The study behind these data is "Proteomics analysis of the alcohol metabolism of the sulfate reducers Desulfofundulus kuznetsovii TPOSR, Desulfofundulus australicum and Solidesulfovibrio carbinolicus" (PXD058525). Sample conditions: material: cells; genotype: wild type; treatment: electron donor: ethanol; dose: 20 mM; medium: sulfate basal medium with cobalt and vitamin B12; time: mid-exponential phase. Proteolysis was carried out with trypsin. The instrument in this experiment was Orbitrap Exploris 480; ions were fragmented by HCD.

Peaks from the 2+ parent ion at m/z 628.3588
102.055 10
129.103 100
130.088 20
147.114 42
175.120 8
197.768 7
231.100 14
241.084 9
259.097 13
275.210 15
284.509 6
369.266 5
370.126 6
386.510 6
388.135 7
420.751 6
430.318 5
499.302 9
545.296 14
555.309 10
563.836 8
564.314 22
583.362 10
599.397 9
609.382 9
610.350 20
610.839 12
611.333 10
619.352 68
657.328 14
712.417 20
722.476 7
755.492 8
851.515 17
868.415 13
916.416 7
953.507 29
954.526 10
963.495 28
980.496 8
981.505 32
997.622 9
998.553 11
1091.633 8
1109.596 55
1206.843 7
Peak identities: y1 +K = 147.114; y2 +K = 275.210; y5 +PNL = 599.397; y6 +R = 755.492; y8 +EI = 997.622; y8++ = 499.302; y9++ +E = 563.836; b2 +EE = 259.097; b3 +E = 388.135; b5 +IR = 657.328; b7 +PN = 868.415; b8 +L = 981.505; b9 +K = 1109.596; b9++ = 555.309; y1-H2O = 129.103; y1-NH3 = 130.088; b2-H2O = 241.084; b3-H2O = 370.126; b8-H2O = 963.495; a1 = 102.055; a2 = 231.100; a8 = 953.507; precursor-H2O++ = 619.352
What it could be:
* EEEIRPNLKK, 0.99
PTMs: none; Chemical formula: C54H94N16O18; Calculated mass: 1254.6932 Da; Precursor error: +7.8 ppm; Intensity explained: 69%; Bond coverage: 8 of 9; Protein match: Nitrogen fixation protein NifU (nifU, A0A4P6HJT1); Location: 217-226; Precursor neutral mass: 1254.703 Da